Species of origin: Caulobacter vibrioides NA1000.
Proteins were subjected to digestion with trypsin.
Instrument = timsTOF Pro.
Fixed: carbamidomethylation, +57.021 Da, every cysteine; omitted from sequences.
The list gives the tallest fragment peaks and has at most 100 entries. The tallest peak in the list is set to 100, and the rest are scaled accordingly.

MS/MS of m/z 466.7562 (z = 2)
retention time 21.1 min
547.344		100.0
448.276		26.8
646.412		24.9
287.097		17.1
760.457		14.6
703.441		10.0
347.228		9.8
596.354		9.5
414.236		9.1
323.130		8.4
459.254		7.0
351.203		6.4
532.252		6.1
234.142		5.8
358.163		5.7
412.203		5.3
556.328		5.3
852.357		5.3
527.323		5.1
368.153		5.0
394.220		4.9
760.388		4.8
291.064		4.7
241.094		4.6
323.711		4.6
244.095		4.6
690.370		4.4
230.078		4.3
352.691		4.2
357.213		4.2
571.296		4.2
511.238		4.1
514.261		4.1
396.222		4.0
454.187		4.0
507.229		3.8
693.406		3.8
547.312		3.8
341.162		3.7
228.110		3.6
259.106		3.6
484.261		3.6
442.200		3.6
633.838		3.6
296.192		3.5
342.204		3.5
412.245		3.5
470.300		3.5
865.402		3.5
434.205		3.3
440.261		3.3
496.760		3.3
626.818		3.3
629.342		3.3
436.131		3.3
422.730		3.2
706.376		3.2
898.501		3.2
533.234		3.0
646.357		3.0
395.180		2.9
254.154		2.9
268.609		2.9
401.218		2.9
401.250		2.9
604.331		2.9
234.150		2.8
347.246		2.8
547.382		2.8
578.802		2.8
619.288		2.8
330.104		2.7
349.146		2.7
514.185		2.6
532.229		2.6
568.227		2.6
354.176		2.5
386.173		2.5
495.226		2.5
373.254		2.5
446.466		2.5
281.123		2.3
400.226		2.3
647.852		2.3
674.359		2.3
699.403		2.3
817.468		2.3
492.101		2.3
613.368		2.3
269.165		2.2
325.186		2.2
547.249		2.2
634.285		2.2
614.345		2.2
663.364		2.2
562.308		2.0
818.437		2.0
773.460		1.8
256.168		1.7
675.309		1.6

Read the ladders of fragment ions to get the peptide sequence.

Precursor m/z = 466.7562, charge = 2+, neutral mass = 931.498 Da.

Here is the y series, read from the C-terminus and starting from water plus a proton (19.018):
y2 234.142: +215.124 = perhaps K + S (order unknown)
y3 347.228: +113.086 = L/I
y4 448.276: +101.048 = T
y5 547.344: +99.068 = V
y6 646.412: +99.068 = V
y7 703.441: +57.029 = G
y8 760.457: +57.016 = G
y9 817.468: +57.011 = G
Beyond the last y ion, up to the whole peptide (MH+): 115.04 = D

b-ion series, N-terminus onward, starting at 1.007 (a proton):
b? 230.078: +229.071 = perhaps D + N (order unknown)
b? 287.097: +57.019 = G
b? 386.173: +99.076 = V

That gives DGGGVVTL[gap 215.124]; these steps do not settle the rest. L = Leu or Ile.

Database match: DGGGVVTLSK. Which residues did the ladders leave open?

Gap 215.124 -> SK (215.127)
The whole peptide comes to 931.497 Da, against 931.498 measured.

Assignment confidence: 0.99
Assigned peaks: 230.078 = b3, 234.142 = y2, 256.168 = GVV internal, 259.106 = a4, 287.097 = b4, 323.711 = y6 2+, 347.228 = y3, 357.213 = GVVT internal, 368.153 = b5-H2O, 386.173 = b5, 448.276 = y4, 547.344 = y5, 646.412 = y6, 703.441 = y7, 760.457 = y8, 817.468 = y9